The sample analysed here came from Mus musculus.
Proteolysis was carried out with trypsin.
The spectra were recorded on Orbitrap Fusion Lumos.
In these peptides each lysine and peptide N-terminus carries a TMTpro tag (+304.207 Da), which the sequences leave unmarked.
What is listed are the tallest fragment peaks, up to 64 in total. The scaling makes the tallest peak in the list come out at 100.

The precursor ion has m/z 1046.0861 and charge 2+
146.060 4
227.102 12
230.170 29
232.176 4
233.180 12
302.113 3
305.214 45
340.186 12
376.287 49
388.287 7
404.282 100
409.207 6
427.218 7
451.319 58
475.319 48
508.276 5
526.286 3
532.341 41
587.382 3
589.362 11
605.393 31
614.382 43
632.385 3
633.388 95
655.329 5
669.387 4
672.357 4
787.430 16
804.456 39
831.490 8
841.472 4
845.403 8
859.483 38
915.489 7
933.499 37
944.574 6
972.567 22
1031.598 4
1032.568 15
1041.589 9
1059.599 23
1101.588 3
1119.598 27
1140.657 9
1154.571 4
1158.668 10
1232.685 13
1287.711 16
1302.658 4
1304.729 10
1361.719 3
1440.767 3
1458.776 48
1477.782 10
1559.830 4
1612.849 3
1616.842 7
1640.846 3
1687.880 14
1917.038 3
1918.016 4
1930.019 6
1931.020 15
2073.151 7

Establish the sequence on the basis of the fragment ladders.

Given a precursor m/z of 1046.0861 and a charge of 2+, the neutral mass equals 2090.158 Da.

y ladder, read from the C-terminal end, beginning with water plus a proton (19.018):
y1 451.319: +432.301 = K(+304.21)
y2 614.382: +163.063 = Y
y3 804.456: +190.074 = W(+3.99)
y4 933.499: +129.043 = E
y5 1032.568: +99.069 = V
y6 1119.598: +87.030 = S
y7 1232.685: +113.087 = L/I
y8 1361.719: +129.034 = E
y9 1458.776: +97.057 = P
y10 1559.830: +101.054 = T
y11 1616.842: +57.012 = G
y12 1687.880: +71.038 = A
How far from the last y ion to MH+? 403.28 = V with the terminal +304.21

b series, read from the N-terminus, starting from a proton (1.007):
b1 404.282: +403.275 = V with the terminal +304.21
b2 475.319: +71.037 = A
b3 532.341: +57.022 = G
b4 633.388: +101.047 = T
b6 859.483: +226.095 = a gap that could be E + P
b7 972.567: +113.084 = L/I
b8 1059.599: +87.032 = S
b9 1158.668: +99.069 = V
b10 1287.711: +129.043 = E
b11 1477.782: +190.071 = W(+3.99)
b12 1640.846: +163.064 = Y
Beyond the last b ion, up to the whole peptide (MH+, less water): 432.31 = K(+304.21)

Peptide match VAGTPELSVEW(kyn)YK; calc. mass 2090.155 Da. The masses do not tell L from I, so that choice is not read from the ladders.

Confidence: probable, 90%
Annotated peaks: 404.282 [b1] | 633.388 [b4] | 451.319 [y1] | 376.287 [a1] | 475.319 [b2] | 1458.776 [y9] | 305.214 [tag ion] | 614.382 [y2] | 532.341 [b3] | 804.456 [y3] | 859.483 [b6] | 933.499 [y4] | 605.393 [a4] | 1119.598 [y6] | 1059.599 [b8] | 972.567 [b7] | 1287.711 [b10] | 787.430 [y3-17] | 1032.568 [y5] | 1687.880 [y12] | 1232.685 [y7] | 227.102 [PE internal] | 340.186 [PEL internal] | 1158.668 [b9] | 1477.782 [b11] | 1041.589 [b8-18] | 1140.657 [b9-18] | 831.490 [a6] | 427.218 [PELS internal] | 915.489 [y4-18] | 1616.842 [y11] | 944.574 [a7] | 655.329 [PELSVE internal] | 1559.830 [y10] | 1031.598 [a8] | 841.472 [b6-18] | 672.357 [y8-18(2+)] | 526.286 [PELSV internal] | 1440.767 [y9-18] | 1101.588 [y6-18] | 1640.846 [b12] | 1361.719 [y8] | 1612.849 [a12]